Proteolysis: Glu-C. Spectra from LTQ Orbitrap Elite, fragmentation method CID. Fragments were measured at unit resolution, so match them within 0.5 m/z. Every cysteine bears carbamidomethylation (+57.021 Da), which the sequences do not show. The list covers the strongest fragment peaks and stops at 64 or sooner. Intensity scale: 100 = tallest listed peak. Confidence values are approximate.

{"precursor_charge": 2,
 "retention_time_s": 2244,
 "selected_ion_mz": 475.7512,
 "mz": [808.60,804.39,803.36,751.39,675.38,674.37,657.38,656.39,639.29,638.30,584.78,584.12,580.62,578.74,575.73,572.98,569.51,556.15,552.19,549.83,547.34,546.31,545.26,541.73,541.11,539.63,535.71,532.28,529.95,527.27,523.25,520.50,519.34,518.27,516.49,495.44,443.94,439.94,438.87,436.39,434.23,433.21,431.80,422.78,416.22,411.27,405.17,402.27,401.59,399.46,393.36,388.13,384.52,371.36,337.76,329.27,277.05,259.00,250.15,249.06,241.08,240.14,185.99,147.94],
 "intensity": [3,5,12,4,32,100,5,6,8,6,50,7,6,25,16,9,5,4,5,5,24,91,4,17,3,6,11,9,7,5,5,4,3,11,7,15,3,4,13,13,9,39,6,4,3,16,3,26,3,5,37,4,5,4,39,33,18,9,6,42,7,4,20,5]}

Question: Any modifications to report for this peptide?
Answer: No modification to report.

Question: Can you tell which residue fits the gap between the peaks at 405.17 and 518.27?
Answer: The spacing of 113.10 matches leucine or isoleucine (L/I), whose residue mass is 113.08.

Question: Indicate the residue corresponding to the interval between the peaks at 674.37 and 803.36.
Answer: They sit 128.99 apart, and that matches glutamate (E) (residue mass 129.04).

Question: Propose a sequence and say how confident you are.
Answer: FEKIREE (confidence 99%)

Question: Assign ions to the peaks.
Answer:
  147.94 y_1
  433.21 y_3
  546.31 y_4
  674.37 y_5
  803.36 y_6
  405.17 b_3
  518.27 b_4
  416.22 y_3-17
  388.13 b_3-17
  249.06 a_2
  259.00 b_2-18 or y_2-18
  277.05 y_2 or b_2
  337.76 y_5(2+) or b_5(2+)
  393.36 y_6-18(2+) or b_6-18(2+)
  402.27 y_6(2+) or b_6(2+)
  434.23 y_3+i
  519.34 b_4+i
  547.34 y_4+i
  675.38 y_5+i
  804.39 y_6+i

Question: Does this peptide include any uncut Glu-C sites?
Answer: The enzyme failed to cut after E2 and E6, giving a count of 2.

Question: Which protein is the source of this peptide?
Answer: Vacuolar protein sorting-associated protein 1 (vps1, Q9URZ5), residues 111 to 117.